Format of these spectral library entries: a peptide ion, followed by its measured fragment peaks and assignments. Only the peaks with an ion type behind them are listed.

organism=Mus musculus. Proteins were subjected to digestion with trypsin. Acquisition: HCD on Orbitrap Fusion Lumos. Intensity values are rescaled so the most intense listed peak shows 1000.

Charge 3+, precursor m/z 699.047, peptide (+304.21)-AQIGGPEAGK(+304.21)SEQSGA
101.071 ... 83 (Q immonium) | 147.076 ... 109 (y2) | 199.108 ... 119 (internal PE-28) | 227.103 ... 322 (internal PE) | 234.108 ... 98 (y3) | 284.125 ... 121 (internal GPE) | 305.214 ... 212 (cleaved tag) | 344.157 ... 85 (y4-18) | 348.257 ... 89 (a1) | 376.252 ... 234 (b1) |
490.331 ... 89 (internal GK(+304.21)) | 504.311 ... 785 (b2) | 561.369 ... 88 (internal AGK(+304.21)) | 589.400 ... 139 (a3) | 617.396 ... 370 (b3) | 674.416 ... 473 (b4) | 706.407 ... 99 (internal GK(+304.21)SE) | 731.438 ... 1000 (b5) | 759.446 ... 195 (b10^2) | 777.445 ... 99 (internal K(+304.21)SEQ) |
867.489 ... 106 (b12^2) | 1067.571 ... 119 (y8)
ID confidence: 0.99

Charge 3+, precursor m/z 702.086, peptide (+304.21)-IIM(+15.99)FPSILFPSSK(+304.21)
120.081 ... 495 (F immonium) | 157.097 ... 99 (internal PS-28) | 167.082 ... 179 (internal PS-18) | 185.092 ... 141 (internal PS) | 280.165 ... 68 (internal PSI-18) | 298.176 ... 54 (internal PSI) | 305.214 ... 129 (cleaved tag) | 361.722 ... 224 (y4^2) | 390.303 ... 63 (a1) | 418.299 ... 200 (b1) |
451.320 ... 253 (y1) | 531.383 ... 250 (b2) | 538.353 ... 236 (y2) | 625.385 ... 346 (y3) | 678.418 ... 537 (b3) | 722.438 ... 1000 (y4) | 761.490 ... 95 (b4-64) | 797.493 ... 81 (a4) | 825.487 ... 706 (b4) | 869.506 ... 161 (y5) |
991.563 ... 191 (b6-18) | 1009.573 ... 115 (b6) | 1094.661 ... 54 (a7) | 1122.658 ... 97 (b7) | 1235.740 ... 65 (b8)
ID confidence: 0.99

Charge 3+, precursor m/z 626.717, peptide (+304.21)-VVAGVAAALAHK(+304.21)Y
110.071 ... 715 (H immonium) | 305.214 ... 633 (cleaved tag) | 376.225 ... 497 (y3^2) | 404.283 ... 410 (b1) | 503.353 ... 245 (b2) | 574.392 ... 191 (b3) | 614.384 ... 1000 (y2) | 631.411 ... 906 (b4) | 730.479 ... 544 (b5) | 751.443 ... 601 (y3) |
801.519 ... 375 (b6) | 822.481 ... 429 (y4) | 872.555 ... 278 (b7) | 943.591 ... 523 (b8) | 1056.677 ... 178 (b9)
ID confidence: 0.90

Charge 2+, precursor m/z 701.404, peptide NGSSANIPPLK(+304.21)
305.215 ... 113 (cleaved tag) | 399.163 ... 37 (b5-18) | 451.320 ... 272 (y1) | 531.217 ... 42 (b6) | 564.404 ... 100 (y2) | 627.276 ... 49 (b7-17) | 644.299 ... 35 (b7) | 661.457 ... 285 (y3) | 758.510 ... 1000 (y4) | 871.592 ... 36 (y5)
ID confidence: 0.99